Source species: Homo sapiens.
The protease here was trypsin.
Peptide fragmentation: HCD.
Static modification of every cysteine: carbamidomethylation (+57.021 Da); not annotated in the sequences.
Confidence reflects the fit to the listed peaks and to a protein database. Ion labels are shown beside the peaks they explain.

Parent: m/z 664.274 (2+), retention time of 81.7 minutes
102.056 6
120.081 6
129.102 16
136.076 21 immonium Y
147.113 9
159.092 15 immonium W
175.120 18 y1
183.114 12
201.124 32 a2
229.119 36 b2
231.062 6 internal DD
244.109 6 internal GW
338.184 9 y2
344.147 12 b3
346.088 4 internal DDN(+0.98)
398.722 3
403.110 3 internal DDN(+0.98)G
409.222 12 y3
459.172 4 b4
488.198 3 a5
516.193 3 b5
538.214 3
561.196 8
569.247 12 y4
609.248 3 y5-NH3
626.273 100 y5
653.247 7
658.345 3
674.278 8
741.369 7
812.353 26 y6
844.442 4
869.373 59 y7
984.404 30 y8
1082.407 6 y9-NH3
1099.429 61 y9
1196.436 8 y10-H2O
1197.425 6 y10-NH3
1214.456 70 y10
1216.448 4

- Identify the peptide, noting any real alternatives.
  IDDN(+0.98)GWGCAYR
How sure: very strong
Alternative assignments: none

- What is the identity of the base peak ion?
  The peak at m/z 626.273 is y5: the last 5 residues (GCAYR), charge 1+.

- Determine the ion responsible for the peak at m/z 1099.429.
  Peak m/z 1099.429 -> y9: the last 9 residues (DNGWGCAYR), charge 1+.

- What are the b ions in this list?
  b2, b3, b4 and b5.